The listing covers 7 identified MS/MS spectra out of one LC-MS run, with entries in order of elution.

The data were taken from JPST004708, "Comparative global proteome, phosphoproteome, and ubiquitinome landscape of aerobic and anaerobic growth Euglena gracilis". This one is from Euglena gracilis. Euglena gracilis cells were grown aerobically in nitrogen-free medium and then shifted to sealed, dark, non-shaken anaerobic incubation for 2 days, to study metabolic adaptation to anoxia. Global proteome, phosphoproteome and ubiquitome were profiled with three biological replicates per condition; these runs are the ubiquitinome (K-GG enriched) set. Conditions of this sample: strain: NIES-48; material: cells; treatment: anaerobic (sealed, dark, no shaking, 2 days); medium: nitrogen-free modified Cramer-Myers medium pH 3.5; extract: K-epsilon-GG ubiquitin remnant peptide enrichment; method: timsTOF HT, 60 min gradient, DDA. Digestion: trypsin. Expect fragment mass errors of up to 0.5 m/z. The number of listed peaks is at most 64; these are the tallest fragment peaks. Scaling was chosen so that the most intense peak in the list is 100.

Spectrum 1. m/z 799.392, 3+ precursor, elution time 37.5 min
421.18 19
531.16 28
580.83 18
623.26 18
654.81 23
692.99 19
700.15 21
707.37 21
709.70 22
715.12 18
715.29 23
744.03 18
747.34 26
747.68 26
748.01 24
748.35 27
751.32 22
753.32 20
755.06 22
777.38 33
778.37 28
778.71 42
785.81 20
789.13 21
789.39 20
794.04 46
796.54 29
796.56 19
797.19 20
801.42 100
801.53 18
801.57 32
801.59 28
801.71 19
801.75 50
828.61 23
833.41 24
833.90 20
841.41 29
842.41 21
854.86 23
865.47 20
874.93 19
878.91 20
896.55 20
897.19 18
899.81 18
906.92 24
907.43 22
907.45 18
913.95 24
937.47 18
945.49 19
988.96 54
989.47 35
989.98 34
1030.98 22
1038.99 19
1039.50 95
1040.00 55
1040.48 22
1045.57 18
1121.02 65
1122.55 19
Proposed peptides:
- GVYTYMQFVWNKKQSDVM(+15.99)R (firm)
Theoretical neutral mass: 2395.1453 Da; Backbone bonds with an ion: 7 of 18
What each peak is:
mz,ion
421.18,y3 or b4
623.26,y5
715.29,b6
751.32,y6
777.38,y12²⁺
841.41,y13²⁺
906.92,y14²⁺
988.96,y15²⁺ or b16²⁺
1039.50,y16²⁺
1121.02,y17²⁺

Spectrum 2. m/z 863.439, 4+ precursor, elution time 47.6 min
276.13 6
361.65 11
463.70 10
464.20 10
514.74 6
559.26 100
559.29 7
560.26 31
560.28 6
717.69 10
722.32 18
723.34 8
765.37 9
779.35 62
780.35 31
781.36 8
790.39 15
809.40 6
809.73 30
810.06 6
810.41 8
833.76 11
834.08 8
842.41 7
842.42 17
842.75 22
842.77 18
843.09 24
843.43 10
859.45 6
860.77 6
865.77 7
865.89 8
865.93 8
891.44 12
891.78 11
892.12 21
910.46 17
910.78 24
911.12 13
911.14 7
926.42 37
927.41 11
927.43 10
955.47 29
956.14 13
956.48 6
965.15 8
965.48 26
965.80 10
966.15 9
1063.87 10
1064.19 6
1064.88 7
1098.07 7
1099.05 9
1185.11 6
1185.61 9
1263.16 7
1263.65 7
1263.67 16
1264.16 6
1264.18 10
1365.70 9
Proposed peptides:
- VYTSRYIGSMVGDVHRTLLYGGVFGYPADTR (good)
Theoretical neutral mass: 3449.7190 Da; Backbone bonds with an ion: 9 of 30
What each peak is:
mz,ion
276.13,y2
361.65,y6²⁺
463.70,y8²⁺
559.26,y5
722.32,y6
723.34,y6+i
779.35,y7
780.35,y7+i
809.73,b22³⁺
833.76,b15²⁺
842.75,b23³⁺
891.78,b24³⁺
910.78,b25³⁺
926.42,y8
927.41,y8+i
965.15,b26³⁺
1063.87,y29³⁺
1185.11,b21²⁺
1263.16,b23²⁺

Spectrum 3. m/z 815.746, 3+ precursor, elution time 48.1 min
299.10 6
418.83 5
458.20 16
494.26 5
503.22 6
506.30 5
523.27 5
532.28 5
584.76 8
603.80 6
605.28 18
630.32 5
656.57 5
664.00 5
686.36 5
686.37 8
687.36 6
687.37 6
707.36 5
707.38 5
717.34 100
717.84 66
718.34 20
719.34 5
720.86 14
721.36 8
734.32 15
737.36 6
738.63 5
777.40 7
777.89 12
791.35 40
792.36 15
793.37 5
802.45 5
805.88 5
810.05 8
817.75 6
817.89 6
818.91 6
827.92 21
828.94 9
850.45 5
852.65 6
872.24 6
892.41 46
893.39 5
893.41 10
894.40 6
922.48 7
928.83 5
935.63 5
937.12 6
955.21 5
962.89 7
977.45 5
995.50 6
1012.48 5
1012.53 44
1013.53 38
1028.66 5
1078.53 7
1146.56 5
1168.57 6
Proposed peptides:
- RPVWFPGATPPAYLTGEFPADR (firm)
Theoretical neutral mass: 2444.2277 Da; Backbone bonds with an ion: 11 of 21
What each peak is:
mz,ion
458.20,y4
503.22,y9²⁺
584.76,y10²⁺
603.80,b11²⁺
605.28,y5
686.37,b5
717.34,y13²⁺
720.86,b13²⁺
734.32,y6
777.89,b14²⁺
791.35,y7
792.36,y7+i
810.05,precursor-H2O³⁺
827.92,b15²⁺
892.41,y8
995.50,b9-NH3
1012.53,b9
1078.53,b20²⁺
1168.57,y10

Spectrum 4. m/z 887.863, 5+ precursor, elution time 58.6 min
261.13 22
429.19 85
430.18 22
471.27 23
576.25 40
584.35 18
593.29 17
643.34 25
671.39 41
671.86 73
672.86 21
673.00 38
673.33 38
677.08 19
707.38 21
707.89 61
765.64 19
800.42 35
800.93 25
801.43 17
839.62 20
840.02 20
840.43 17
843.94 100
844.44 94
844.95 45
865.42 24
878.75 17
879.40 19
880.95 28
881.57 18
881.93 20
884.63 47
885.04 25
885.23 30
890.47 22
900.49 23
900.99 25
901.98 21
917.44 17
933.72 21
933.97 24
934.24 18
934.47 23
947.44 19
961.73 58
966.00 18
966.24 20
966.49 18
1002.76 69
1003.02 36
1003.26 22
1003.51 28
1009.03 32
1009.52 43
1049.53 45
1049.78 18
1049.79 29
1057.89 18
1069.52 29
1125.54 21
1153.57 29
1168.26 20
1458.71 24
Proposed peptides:
- LEWFQNVESMLNHHLSGLLGLGC(+57.02)LSWAGHQIHVSLPINK (good)
Theoretical neutral mass: 4434.2518 Da; Backbone bonds with an ion: 14 of 38
What each peak is:
mz,ion
261.13,y2
429.19,b3
430.18,b3+i
471.27,y4
576.25,b4
584.35,y5
643.34,y11²⁺
671.39,y6
671.86,y12²⁺
707.38,y13²⁺
800.42,y14²⁺ or b6-H2O
843.94,y15²⁺
884.63,precursor-H2O⁵⁺
890.47,y8-NH3
900.49,b7-NH3 or y16²⁺
917.44,b7
1009.03,y18²⁺
1125.54,b19²⁺
1153.57,b20²⁺

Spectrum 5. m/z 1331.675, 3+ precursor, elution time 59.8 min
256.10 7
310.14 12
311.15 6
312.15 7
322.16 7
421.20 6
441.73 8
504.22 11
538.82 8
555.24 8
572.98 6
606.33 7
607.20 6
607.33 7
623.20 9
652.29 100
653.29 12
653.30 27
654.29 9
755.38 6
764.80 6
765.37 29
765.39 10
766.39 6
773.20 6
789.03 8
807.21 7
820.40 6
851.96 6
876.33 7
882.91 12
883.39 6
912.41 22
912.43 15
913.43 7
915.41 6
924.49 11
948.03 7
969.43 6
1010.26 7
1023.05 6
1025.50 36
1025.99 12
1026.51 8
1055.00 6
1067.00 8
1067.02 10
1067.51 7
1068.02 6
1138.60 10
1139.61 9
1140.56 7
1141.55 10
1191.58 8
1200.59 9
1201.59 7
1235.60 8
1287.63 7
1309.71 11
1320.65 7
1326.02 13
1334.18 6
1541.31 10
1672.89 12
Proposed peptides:
- EMQSEAGAAGALHGALAAGAIATTFTASQGLLLM(+15.99)IPNMYK (good)
Theoretical neutral mass: 3991.9846 Da; Backbone bonds with an ion: 10 of 39
What each peak is:
mz,ion
310.14,y2
555.24,y4
652.29,y5
653.29,y5+i
765.37,y6
882.91,b20²⁺
912.41,y7
915.41,b10-NH3
1023.05,y18²⁺
1025.50,y8
1025.99,b23²⁺
1067.02,b24-H2O²⁺
1138.60,y9
1139.61,y9+i
1191.58,b26-NH3²⁺ or b26-H2O²⁺
1326.02,precursor-H2O³⁺
1541.31,b33²⁺

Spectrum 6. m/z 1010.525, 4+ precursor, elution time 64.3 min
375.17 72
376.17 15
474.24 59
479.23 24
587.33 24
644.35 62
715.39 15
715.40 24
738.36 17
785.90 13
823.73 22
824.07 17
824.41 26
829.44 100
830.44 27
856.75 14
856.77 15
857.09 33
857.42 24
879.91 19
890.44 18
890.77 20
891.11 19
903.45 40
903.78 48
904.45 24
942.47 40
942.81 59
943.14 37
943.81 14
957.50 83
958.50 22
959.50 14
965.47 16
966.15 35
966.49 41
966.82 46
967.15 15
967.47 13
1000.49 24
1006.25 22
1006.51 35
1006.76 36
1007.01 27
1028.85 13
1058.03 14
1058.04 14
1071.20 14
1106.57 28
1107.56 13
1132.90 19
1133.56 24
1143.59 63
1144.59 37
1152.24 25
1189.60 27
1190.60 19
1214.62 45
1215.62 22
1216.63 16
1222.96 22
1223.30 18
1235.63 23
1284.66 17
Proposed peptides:
- EC(+57.02)ELIHGRWAM(+15.99)LFVLGALVGEAVTGVAWQNAGLVEAR (good)
Theoretical neutral mass: 4038.0608 Da; Backbone bonds with an ion: 15 of 36
What each peak is:
mz,ion
375.17,y3
376.17,y3+i
474.24,y4
479.23,y9²⁺
587.33,y5
644.35,y6
715.40,y7
738.36,b19³⁺
785.90,y15²⁺
824.07,b22³⁺
829.44,y8
857.09,b23³⁺
879.91,b14²⁺
890.77,b24³⁺
942.81,b26³⁺
957.50,y9
958.50,y9+i
966.49,b27³⁺
1000.49,b17²⁺
1006.25,precursor-H2O⁴⁺
1071.20,b29³⁺
1106.57,b19²⁺
1143.59,y10
1144.59,y10+i
1189.60,b33³⁺
1214.62,y11
1215.62,y11+i
1284.66,b23²⁺

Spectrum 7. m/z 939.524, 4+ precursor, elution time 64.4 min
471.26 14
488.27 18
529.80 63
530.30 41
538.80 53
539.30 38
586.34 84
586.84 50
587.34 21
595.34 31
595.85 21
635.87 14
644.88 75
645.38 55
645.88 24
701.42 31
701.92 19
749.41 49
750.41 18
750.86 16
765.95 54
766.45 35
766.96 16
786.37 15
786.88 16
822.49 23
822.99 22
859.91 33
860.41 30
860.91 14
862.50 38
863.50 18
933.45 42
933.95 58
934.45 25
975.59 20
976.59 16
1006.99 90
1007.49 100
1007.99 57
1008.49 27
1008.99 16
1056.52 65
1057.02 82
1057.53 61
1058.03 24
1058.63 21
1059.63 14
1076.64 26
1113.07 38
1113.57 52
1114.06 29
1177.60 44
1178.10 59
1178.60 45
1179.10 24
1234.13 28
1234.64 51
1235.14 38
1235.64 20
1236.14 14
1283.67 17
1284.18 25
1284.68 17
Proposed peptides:
- LIHASNLLLTLVLELVFFFAAETWREAGEGPLGK (good)
Theoretical neutral mass: 3754.0498 Da; Backbone bonds with an ion: 14 of 33
What each peak is:
mz,ion
471.26,y5
488.27,b9²⁺
538.80,b10²⁺
595.34,b11²⁺
644.88,b12²⁺
701.42,b13²⁺
749.41,b7
750.41,b7+i
750.86,y14²⁺
765.95,b14²⁺
786.37,y15²⁺
822.49,b15²⁺
862.50,b8
863.50,b8+i
933.95,y17²⁺
975.59,b9
1007.49,y18²⁺
1057.02,y19²⁺
1076.64,b10
1113.57,y20²⁺
1177.60,y21²⁺
1234.13,y22²⁺
1283.67,y23²⁺ or y12-NH3